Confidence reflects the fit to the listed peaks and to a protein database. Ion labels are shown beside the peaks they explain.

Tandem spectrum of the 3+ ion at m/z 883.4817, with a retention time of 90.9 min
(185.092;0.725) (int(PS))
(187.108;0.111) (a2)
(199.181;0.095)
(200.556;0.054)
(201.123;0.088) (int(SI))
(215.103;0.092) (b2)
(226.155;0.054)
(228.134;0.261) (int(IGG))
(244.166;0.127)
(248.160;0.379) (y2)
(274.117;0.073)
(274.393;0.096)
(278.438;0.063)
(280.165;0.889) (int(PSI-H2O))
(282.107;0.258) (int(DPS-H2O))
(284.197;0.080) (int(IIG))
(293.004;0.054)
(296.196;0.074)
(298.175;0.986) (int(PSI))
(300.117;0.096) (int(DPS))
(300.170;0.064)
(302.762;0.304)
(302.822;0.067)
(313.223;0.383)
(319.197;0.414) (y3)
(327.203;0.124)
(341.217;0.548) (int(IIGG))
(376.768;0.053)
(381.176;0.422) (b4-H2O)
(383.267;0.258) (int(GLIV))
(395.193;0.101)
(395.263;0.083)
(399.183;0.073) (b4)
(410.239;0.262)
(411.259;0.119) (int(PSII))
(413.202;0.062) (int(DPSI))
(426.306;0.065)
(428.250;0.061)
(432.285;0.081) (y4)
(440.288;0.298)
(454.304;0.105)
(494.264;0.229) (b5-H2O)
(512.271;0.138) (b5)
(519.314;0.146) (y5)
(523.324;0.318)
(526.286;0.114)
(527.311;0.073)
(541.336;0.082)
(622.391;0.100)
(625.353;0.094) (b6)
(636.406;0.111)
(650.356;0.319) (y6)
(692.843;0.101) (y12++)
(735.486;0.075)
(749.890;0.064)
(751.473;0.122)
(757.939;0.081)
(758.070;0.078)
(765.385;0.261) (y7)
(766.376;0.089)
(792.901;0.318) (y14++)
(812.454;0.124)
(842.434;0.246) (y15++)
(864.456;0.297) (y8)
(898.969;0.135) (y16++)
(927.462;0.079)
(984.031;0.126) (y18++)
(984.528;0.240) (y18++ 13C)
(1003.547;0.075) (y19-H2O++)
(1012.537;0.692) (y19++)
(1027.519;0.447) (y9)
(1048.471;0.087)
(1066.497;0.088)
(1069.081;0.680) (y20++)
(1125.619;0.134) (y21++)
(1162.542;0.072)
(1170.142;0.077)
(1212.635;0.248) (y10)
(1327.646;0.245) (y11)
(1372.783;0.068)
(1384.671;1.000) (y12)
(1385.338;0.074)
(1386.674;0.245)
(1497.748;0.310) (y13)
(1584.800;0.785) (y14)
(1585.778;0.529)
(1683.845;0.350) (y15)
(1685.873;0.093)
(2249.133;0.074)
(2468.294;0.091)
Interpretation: VDPSIIGGLIVSIGDK[+57.0215]YVDMSIATK (good)
Error: +3.4 ppm | Observed mass: 2647.423 Da | Order taken from the database: V1-D2, P3-S4, G8-L9, T24-K25

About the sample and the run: Sample from Drosophila melanogaster. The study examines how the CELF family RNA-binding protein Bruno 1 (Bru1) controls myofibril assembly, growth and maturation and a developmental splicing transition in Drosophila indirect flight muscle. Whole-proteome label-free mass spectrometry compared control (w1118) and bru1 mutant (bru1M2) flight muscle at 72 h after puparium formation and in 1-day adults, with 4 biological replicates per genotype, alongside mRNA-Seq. Proteins were subjected to digestion with trypsin. Peptides were fragmented with HCD and the spectra were recorded on Q Exactive HF.